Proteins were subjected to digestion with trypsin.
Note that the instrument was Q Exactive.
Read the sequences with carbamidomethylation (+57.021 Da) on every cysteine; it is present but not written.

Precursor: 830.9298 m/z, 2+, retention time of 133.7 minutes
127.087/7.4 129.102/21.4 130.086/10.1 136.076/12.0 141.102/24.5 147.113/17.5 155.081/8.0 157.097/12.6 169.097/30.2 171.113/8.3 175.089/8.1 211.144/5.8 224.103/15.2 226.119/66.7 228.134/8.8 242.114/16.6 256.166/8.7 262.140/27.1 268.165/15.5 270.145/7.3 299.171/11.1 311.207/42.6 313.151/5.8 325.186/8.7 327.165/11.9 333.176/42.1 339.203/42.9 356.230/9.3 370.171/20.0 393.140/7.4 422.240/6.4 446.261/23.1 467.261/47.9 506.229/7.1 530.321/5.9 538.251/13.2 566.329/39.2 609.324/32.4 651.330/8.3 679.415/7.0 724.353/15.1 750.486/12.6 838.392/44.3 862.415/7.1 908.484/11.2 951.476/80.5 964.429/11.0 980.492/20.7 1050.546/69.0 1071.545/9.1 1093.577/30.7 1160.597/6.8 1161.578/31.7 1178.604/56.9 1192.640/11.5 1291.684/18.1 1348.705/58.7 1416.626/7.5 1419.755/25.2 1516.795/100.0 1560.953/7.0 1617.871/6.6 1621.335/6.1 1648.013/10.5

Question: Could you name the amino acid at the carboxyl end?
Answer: The residue is lysine (K).

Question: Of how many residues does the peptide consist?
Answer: Number of residues: 15.

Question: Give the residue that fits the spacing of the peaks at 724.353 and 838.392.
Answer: The distance between the peaks is 114.039, which fits the residue mass of asparagine (N), 114.043.

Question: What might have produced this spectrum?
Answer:
- (+43.01)-TPAGLQVLNDYLADK | high

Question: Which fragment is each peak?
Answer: 147.113 -> y1, 262.140 -> y2, 333.176 -> y3, 446.261 -> y4, 609.324 -> y5, 724.353 -> y6, 838.392 -> y7, 951.476 -> y8, 1050.546 -> y9, 1178.604 -> y10, 1291.684 -> y11, 1348.705 -> y12, 1419.755 -> y13, 1516.795 -> y14, 242.114 -> b2, 313.151 -> b3, 370.171 -> b4, 129.102 -> y1-H2O, 130.086 -> y1-NH3, 1160.597 -> y10-H2O, 1161.578 -> y10-NH3, 224.103 -> b2-H2O, 141.102 -> internal PA-CO, 169.097 -> internal PA, 171.113 -> internal GL, 226.119 -> internal PAG, 228.134 -> internal QV, 299.171 -> internal GLQ, 339.203 -> internal PAGL, 393.140 -> internal NDY, 467.261 -> internal PAGLQ, 566.329 -> internal PAGLQV, 136.076 -> Imm-Y

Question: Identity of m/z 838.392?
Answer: The annotation at m/z 838.392 is y7, which stands for the last 7 residues (NDYLADK), charge 1+.